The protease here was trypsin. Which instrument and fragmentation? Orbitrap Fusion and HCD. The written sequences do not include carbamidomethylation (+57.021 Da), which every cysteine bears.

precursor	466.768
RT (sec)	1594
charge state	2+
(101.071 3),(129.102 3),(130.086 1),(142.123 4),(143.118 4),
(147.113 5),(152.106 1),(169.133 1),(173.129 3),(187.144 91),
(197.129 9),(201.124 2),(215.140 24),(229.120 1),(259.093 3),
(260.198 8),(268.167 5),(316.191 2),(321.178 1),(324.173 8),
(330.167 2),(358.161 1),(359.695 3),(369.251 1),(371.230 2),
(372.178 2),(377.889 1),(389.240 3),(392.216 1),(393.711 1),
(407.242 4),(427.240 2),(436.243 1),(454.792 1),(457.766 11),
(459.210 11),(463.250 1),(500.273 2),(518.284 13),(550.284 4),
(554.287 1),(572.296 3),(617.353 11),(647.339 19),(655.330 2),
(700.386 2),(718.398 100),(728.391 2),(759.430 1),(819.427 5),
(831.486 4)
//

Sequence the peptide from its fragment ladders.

Precursor record: m/z 466.768 | charge 2+ | neutral mass 931.521 Da.

y series, reading in from the C-terminus, initial value water plus a proton (19.018):
y1 147.113: +128.095 = K
y2 260.198: +113.085 = L/I
y3 389.240: +129.042 = E
y4 518.284: +129.044 = E
y5 617.353: +99.069 = V
y6 718.398: +101.045 = T
y7 831.486: +113.088 = L/I
What is left from the last y ion to MH+: 101.04 = T

b ions: N-terminus first, starting mass one proton (1.007):
b2 215.140: +214.133 = a gap, perhaps L/I + T
b3 316.191: +101.051 = T

For the matched peptide, TLTVEEIK, the calculated mass is 931.523 Da. These steps cannot tell L from I.

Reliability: high
Ion assignments: 147.113 = y(1); 260.198 = y(2); 389.240 = y(3); 518.284 = y(4); 617.353 = y(5); 718.398 = y(6); 831.486 = y(7); 215.140 = b(2); 316.191 = b(3); 129.102 = y(1)-H2O; 130.086 = y(1)-NH3; 371.230 = y(3)-H2O; 500.273 = y(4)-H2O; 700.386 = y(6)-H2O; 407.242 = y(7)-H2O 2+; 197.129 = b(2)-H2O; 655.330 = b(6)-H2O; 187.144 = a(2); 457.766 = precursor-H2O 2+; 173.129 = TV-CO internal; 201.124 = TV internal; 229.120 = VE internal; 259.093 = EE internal; 330.167 = TVE internal; 358.161 = VEE internal; 372.178 = EEI internal; 459.210 = TVEE internal